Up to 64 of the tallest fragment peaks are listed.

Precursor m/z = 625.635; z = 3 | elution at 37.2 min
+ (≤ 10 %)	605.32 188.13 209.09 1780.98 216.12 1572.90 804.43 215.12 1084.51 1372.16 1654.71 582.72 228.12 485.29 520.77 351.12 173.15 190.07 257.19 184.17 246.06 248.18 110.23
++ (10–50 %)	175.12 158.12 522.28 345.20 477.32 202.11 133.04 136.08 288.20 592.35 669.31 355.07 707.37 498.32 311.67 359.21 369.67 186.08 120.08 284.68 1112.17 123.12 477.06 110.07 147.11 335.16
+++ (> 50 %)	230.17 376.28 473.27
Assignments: imm. C(cam) = 133.04 | imm. Y = 136.08 | intact tag = 230.17 | b1 = 359.21 | y1 = 376.28 | y2 = 477.32 | b2 = 522.28 | y3 = 592.35 | b3-CH4SO = 605.32 | b3 = 669.31 | y4 = 707.37 | y5 = 804.43
Proposed sequence: [+229.1629]-EYM[+15.9949]C[+57.0215]IEPDDTK[+229.1629] 0.99
Mods: a TMT 6/10/11-plex tag on the N-terminus, oxidation on M3, carbamidomethylation on C4 and a TMT 6/10/11-plex tag on K11
Elemental formula: C74[13C]8H129N15[15N]2O28S2
Calculated monoisotopic mass: 1873.8843 Da
Backbone bonds with an ion: 8 of 10
Measured neutral mass: 1873.883 Da
Residues the ladder does not order: C4-E6

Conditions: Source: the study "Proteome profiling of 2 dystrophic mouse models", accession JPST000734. Species sampled: Mus musculus. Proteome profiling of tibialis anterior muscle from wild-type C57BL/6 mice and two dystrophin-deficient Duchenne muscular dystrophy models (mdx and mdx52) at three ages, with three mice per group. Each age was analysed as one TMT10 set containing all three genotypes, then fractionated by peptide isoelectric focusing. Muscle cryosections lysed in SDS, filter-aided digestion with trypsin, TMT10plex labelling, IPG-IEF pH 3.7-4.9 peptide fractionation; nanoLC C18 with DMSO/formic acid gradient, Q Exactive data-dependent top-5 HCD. The proteins were cleaved with trypsin. The instrument was Q Exactive, and the fragmentation method was HCD.